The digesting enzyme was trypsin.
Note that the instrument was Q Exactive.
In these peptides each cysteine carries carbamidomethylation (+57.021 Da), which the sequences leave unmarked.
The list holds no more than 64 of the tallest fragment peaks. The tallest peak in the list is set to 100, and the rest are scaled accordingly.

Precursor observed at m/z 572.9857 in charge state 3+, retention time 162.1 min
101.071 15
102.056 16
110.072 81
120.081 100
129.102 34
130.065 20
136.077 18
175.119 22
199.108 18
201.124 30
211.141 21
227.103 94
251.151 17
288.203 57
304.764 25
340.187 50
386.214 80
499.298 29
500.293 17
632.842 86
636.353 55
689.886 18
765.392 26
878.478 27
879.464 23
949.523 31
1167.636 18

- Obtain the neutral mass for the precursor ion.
  The value is 1715.935 Da, the product of (m/z − 1.00728) and 3.

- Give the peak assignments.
  imm. F 120.081
internal PE 227.103
y11(2+) 632.842
imm. H 110.072
y3 386.214
y5 636.353
b3 340.187
y8 949.523
y4 499.298
y7 878.478
y6 765.392
y1 175.119
b2 211.141
y10 1167.636
internal PE-CO 199.108
internal HL 251.151
imm. E 102.056

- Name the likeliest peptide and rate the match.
  LPELPAFALEHLPNR, almost certain

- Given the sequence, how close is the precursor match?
  Calculated m/z 572.9859 implies an error of -0.4 ppm.

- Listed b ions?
  b2 and b3.